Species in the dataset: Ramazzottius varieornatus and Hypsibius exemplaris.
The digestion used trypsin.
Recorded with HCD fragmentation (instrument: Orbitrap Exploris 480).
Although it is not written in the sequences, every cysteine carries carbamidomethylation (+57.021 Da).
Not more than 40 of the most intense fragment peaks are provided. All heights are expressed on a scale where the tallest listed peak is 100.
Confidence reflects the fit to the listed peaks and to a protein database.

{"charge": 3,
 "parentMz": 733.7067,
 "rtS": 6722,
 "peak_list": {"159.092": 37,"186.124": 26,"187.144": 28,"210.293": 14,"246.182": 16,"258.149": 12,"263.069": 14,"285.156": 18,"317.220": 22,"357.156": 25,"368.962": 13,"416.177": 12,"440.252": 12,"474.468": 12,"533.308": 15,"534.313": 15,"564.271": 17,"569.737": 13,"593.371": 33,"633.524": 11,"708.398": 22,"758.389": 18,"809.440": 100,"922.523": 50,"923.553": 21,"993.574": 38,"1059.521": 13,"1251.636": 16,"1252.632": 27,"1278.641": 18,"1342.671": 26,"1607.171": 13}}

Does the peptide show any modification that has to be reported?
Yes. To report: oxidation on M11.

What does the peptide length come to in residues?
20 amino acid residues.

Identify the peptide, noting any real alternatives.
WSTVGINVSDM[Oxidation]ALTDYIAVK, high, 99%

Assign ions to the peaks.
{"809.440": "y7", "922.523": "y8", "993.574": "y9", "159.092": "Imm-W", "593.371": "y5", "1342.671": "y12", "357.156": "b3-18", "317.220": "y3", "708.398": "y6", "758.389": "b7", "285.156": "GIN internal", "246.182": "y2", "263.069": "DM[Oxidation] internal", "1059.521": "b10", "258.149": "TVG internal"}

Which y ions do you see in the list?
y2, y3, y5, y6, y7, y8, y9 and y12.

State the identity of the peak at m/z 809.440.
m/z 809.440 is labelled y7, which refers to the last 7 residues (TDYIAVK), charge 1+.

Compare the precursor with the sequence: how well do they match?
Taking 733.7049 as the calculated m/z, the error equals +2.4 ppm.